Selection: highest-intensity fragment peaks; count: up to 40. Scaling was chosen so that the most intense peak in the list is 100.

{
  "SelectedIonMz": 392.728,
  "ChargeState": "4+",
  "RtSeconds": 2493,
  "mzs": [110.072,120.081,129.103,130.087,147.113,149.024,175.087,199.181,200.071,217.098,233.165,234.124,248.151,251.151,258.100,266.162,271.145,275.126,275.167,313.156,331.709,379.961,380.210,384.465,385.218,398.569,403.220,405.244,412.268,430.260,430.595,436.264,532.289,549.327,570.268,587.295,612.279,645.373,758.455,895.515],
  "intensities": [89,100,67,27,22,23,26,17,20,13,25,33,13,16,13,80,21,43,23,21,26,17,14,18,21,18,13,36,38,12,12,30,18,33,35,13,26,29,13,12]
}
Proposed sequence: NFLRDLFLHHKK [confident, 99%]
Modifications: none
Theoretical neutral mass: 1566.8783 Da
Bond coverage: 7 of 11
Protein: Secretagogin (SCGN, O76038)
Residues: 132-143
Species: Homo sapiens
Observed mass: 1566.883 Da
Peaks accounted for:
m/z 147.113: y1
m/z 412.268: y3
m/z 549.327: y4
m/z 275.167: y4++
m/z 331.709: y5++
m/z 405.244: y6++
m/z 398.569: y9+++
m/z 436.264: y10+++
m/z 380.210: b6++
m/z 129.103: y1-H2O
m/z 130.087: y1-NH3
m/z 234.124: a2
m/z 251.151: internal LH
m/z 266.162: internal HK
m/z 275.126: internal HH
m/z 385.218: internal LRD
m/z 403.220: internal HHK
m/z 532.289: internal FLRD
m/z 110.072: Imm-H
m/z 120.081: Imm-F

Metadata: The material is from Homo sapiens. The protein sample was treated with trypsin for digestion. Fragmentation technique: HCD.